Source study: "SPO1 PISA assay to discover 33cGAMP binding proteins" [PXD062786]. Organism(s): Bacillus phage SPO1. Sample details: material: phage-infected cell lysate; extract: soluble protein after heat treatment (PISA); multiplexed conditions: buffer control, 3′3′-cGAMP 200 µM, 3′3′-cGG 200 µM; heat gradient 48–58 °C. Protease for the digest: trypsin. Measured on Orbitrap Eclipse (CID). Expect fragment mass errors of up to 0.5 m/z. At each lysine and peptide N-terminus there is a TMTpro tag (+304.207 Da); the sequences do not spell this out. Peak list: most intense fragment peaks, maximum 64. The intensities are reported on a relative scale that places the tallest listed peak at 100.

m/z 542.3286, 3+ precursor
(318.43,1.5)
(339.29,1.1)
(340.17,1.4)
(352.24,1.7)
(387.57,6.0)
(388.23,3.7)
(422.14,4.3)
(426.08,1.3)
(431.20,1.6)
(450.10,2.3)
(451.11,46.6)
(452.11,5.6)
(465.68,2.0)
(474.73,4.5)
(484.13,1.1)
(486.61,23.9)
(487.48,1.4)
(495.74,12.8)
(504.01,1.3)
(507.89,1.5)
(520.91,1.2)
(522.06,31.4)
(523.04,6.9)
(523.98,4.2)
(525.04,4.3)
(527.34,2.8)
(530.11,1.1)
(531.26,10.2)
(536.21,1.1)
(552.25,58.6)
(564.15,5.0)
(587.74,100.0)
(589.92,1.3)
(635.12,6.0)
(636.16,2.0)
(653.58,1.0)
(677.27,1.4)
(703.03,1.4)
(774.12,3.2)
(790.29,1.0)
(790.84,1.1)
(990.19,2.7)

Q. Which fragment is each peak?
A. b9++ = 587.74, b8++ = 552.25, y1 = 451.11, y2 = 522.06, b7-H2O++ = 486.61, b7++ = 495.74, y2 isotope = 523.04, b5++ = 387.57, y3 = 635.12, y1 isotope = 452.11, b6-H2O++ = 422.14, b5 = 774.12, b7 = 990.19, y3 isotope = 636.16

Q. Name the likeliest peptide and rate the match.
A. GVELASELAK [99%]